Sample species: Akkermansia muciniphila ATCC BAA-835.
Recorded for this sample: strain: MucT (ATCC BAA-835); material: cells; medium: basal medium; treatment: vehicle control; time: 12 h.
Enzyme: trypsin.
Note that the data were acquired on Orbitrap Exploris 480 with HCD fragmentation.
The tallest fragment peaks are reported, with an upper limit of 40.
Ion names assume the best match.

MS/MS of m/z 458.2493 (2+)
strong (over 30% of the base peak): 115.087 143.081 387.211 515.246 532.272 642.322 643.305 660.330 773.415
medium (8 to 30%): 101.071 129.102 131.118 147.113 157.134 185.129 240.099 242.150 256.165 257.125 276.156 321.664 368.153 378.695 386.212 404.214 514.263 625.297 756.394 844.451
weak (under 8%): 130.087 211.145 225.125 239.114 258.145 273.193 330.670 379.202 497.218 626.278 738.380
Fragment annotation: 101.071 (immonium Q), 115.087 (a(2)), 129.102 (y(1)-H2O), 130.087 (y(1)-NH3), 143.081 (b(2)), 147.113 (y(1)), 157.134 (AL-CO internal), 185.129 (AL internal), 242.150 (LQ internal), 256.165 (b(3)), 257.125 (QQ internal), 258.145 (y(2)-H2O), 276.156 (y(2)), 321.664 (y(5)-H2O++), 330.670 (y(5)++), 378.695 (y(6)-NH3++), 387.211 (y(6)++), 404.214 (y(3)), 514.263 (y(4)-H2O), 515.246 (y(4)-NH3), 532.272 (y(4)), 642.322 (y(5)-H2O), 643.305 (y(5)-NH3), 660.330 (y(5)), 756.394 (y(6)-NH3), 773.415 (y(6)), 844.451 (y(7))
Call: AALQQQEK
P(correct): 99%
Modifications: none
Chemical formula: C38H66N12O14
Matched intensity: 89%
Bonds covered: 7 of 7
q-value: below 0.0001
Taxon: Akkermansia muciniphila
Measured neutral mass: 914.484 Da